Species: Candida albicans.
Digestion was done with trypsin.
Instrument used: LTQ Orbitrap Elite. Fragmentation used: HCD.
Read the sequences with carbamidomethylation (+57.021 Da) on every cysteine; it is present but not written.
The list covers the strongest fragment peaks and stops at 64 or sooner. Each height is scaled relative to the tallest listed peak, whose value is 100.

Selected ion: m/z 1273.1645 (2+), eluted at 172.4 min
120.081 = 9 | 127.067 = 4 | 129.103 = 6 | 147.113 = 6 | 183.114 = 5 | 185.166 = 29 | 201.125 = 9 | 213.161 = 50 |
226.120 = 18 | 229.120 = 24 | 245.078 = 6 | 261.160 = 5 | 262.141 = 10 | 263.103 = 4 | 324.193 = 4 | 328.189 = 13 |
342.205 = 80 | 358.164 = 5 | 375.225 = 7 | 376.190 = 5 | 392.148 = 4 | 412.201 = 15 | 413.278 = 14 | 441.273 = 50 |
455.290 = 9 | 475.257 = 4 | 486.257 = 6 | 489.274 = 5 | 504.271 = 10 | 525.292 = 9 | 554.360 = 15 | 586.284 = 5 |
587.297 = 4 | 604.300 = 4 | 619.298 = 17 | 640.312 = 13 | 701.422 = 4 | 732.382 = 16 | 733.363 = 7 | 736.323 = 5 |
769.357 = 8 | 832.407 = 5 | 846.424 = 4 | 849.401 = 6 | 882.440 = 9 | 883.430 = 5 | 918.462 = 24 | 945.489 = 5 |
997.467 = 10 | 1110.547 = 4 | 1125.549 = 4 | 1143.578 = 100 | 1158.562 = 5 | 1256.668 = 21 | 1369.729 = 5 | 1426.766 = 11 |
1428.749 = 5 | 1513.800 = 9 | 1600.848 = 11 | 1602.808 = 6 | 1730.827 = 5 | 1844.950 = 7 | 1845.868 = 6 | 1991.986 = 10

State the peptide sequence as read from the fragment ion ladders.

The precursor at m/z 1273.1645, charge 2+, has a neutral mass of 2544.314 Da.

Here is the y series, read from the C-terminus and starting from water plus a proton (19.018):
y1 147.113: +128.095 = K
y2 262.141: +115.028 = D
y3 375.225: +113.084 = L/I
y4 504.271: +129.046 = E
y5 619.298: +115.027 = D
y6 732.382: +113.084 = L/I
y7 918.462: +186.080 = W
y9 1143.578: +225.116 = a gap consistent with P + Q
y10 1256.668: +113.090 = L/I
y12 1426.766: +170.098 = a gap consistent with A + V, or G + L/I
y13 1513.800: +87.034 = S
y14 1600.848: +87.048 = S
y ion 1991.986: +391.138 = a gap (residues unknown)
From: last y ion; to: whole peptide (MH+); difference: 553.34 = a gap (residues unknown)

Beginning at a proton (1.007), read the b ions from the N-terminus:
b2 213.161: +212.154 = a gap consistent with L/I + V
b3 342.205: +129.044 = E
b4 441.273: +99.068 = V
b5 554.360: +113.087 = L/I
b6 701.422: +147.062 = F
b8 945.489: +244.067 = a gap consistent with D + E

Combined: {212.154}EVLF{244.067}SS{170.098}L{225.116}WLDELDK. These steps give only the mass of each gap. Mass does not tell L from I, so L stands for either.

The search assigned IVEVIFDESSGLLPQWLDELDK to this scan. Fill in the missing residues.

The gap of 212.154 is IV, calculated 212.152.
The gap of 244.067 is DE, calculated 244.070.
The gap of 170.098 is GL, calculated 170.106.
The gap of 225.116 is PQ, calculated 225.111.
The peptide's calculated mass is 2544.300 Da.

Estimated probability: 99%
Fragment assignments:
147.113	y1
262.141	y2
375.225	y3
504.271	y4
619.298	y5
732.382	y6
918.462	y7
1143.578	y9
1256.668	y10
1369.729	y11
1426.766	y12
1513.800	y13
1600.848	y14
1991.986	y17
213.161	b2
342.205	b3
441.273	b4
554.360	b5
701.422	b6
945.489	b8
129.103	y1-H2O
486.257	y4-H2O
1125.549	y9-H2O
324.193	b3-H2O
1158.562	b11-H2O
185.166	a2
413.278	a4
201.125	int VE-CO
226.120	int PQ
229.120	int VE
245.078	int DE
261.160	int IF
263.103	int FD
328.189	int VEV
358.164	int LDE
376.190	int IFD
392.148	int FDE
412.201	int PQW
475.257	int VIFD
489.274	int EVIF
640.312	int PQWLD
769.357	int PQWLDE
120.081	imm. F